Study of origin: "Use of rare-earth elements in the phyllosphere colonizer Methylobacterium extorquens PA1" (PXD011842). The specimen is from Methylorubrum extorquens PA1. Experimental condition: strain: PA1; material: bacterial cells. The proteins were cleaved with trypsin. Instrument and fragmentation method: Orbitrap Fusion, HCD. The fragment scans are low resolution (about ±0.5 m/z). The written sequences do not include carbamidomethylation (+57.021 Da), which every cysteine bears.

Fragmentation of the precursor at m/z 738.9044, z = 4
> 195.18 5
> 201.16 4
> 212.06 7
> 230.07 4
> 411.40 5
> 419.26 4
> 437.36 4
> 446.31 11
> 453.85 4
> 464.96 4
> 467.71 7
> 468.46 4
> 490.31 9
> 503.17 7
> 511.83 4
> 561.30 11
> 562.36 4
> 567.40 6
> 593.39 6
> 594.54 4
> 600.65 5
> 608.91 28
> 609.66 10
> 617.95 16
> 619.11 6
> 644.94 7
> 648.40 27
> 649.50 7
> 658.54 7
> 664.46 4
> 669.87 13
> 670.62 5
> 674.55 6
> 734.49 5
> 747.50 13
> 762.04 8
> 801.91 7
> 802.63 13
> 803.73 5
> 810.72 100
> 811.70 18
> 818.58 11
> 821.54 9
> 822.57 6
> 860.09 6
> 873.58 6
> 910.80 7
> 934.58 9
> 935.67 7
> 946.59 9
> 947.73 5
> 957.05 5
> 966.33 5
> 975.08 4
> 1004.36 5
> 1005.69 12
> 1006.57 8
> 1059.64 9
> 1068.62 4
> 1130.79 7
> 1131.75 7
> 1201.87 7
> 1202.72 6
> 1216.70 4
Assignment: N(+0.98)NIHIIDLAQTVPALHAALQAVSDTVAR
Conf.: 0.60
Competing matches: NN(+0.98)IHIIDLAQTVPALHAALQAVSDTVAR (0.35)
Source protein: Small ribosomal subunit protein uS2 (rpsB, A9W4G3) | Protein positions: 37-64
Fragment assignments, taking the likeliest candidate: y16++ 810.72 | y6 648.40 | b11++ 617.95 | y7 747.50 | b19+++ or y13++ 669.87 | b9 1005.69 | y4 446.31 | y8 818.58 | y5 561.30 | y9 946.59 | y10 1059.64 | b8 934.58 | b7 821.54 | b9 isotope 1006.57 | y15++ 762.04 | y11 1130.79 | y18++ 910.80 | y12 1201.87 | y6 isotope 649.50 | b5 593.39 | y17++ 860.09 | y12 isotope 1202.72 | b10++ 567.40 | b19++ 1004.36 | b7++ 411.40 | y5 isotope 562.36 | b11-H2O 1216.70 | b2 230.07